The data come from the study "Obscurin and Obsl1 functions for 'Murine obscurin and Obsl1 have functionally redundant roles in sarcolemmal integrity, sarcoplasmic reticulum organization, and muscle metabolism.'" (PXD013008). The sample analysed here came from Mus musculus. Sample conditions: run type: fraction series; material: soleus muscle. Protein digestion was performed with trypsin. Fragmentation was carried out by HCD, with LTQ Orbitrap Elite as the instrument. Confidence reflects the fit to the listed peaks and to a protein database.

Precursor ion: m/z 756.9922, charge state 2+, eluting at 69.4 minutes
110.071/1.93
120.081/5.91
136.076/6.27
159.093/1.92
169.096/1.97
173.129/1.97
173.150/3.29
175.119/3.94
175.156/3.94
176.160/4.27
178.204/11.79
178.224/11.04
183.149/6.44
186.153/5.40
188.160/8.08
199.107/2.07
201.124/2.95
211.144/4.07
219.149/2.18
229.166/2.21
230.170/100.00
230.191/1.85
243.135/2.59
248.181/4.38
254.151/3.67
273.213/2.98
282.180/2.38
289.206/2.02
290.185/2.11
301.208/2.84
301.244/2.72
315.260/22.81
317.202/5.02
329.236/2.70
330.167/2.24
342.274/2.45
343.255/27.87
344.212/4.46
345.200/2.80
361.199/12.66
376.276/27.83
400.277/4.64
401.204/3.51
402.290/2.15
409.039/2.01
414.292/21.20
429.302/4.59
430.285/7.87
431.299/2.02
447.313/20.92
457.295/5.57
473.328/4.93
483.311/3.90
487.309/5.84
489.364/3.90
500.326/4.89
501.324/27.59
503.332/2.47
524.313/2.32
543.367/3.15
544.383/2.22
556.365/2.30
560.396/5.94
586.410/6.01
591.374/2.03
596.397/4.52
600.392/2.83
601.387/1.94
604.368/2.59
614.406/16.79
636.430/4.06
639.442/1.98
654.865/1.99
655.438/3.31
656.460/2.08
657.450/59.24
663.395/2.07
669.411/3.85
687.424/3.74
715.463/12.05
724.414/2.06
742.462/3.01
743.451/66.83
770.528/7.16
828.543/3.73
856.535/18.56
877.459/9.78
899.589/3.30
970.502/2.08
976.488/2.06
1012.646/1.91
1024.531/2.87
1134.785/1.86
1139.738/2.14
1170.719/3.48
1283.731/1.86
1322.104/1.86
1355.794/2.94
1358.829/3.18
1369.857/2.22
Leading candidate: [TMT6plex]-IASLEIPLAK[TMT6plex]
Reliability: confident, 99%
Not ruled out: none close
Theoretical neutral mass: 1511.9693 Da | Error: +0.4 ppm | Share of listed intensity explained: 66% | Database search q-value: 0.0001 | Species: Mus musculus | Observed mass: 1511.970 Da
Peak annotations: 173.13 [SL-CO internal], 183.15 [IP-CO internal], 201.12 [SL internal], 211.14 [IP internal], 230.17 [intact tag], 243.14 [LE internal], 282.18 [PLA internal], 315.26 [a1+], 330.17 [SLE internal], 343.26 [b1+], 376.28 [y1+], 401.20 [ASLE internal], 414.29 [b2+], 429.30 [y2-H2O+], 430.29 [y2-NH3+], 447.31 [y2+], 473.33 [a3+], 483.31 [b3-H2O+], 501.32 [b3+], 543.37 [y3-NH3+], 560.40 [y3+], 586.41 [a4+], 596.40 [b4-H2O+], 614.41 [b4+], 639.44 [y4-H2O+], 657.45 [y4+], 743.45 [b5+], 770.53 [y5+], 828.54 [a6+], 856.54 [b6+], 1170.72 [y9+]